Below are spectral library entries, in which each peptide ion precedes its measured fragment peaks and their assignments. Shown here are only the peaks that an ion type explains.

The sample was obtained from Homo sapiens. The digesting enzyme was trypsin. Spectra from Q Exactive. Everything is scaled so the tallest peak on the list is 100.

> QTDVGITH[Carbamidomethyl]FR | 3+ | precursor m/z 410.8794
101.0711	25	a1
110.0715	23	H immonium
112.0870	9	R-NH3 immonium
120.0810	59	F immonium
157.0968	8	int. VG
158.0920	11	y1-NH3
175.1187	75	y1
213.0875	14	b2-NH3
217.0818	9	int. TD
258.6371	73	y3^2
296.1347	23	int. TH[Carbamidomethyl]
300.1537	12	y4-H2O^2
309.1579	91	y4^2
322.1870	62	y2
327.1299	21	b3-H2O
365.7015	14	y5^2
394.2131	100	y6^2
404.8753	50	precursor-H2O^3
426.1957	12	b4-H2O
443.7466	16	y7^2
483.2193	47	b5-H2O
516.2661	52	y3
600.2846	10	y4-NH3
617.3134	95	y4
730.3965	10	y5
787.4189	54	y6
Match confidence: probable, 90%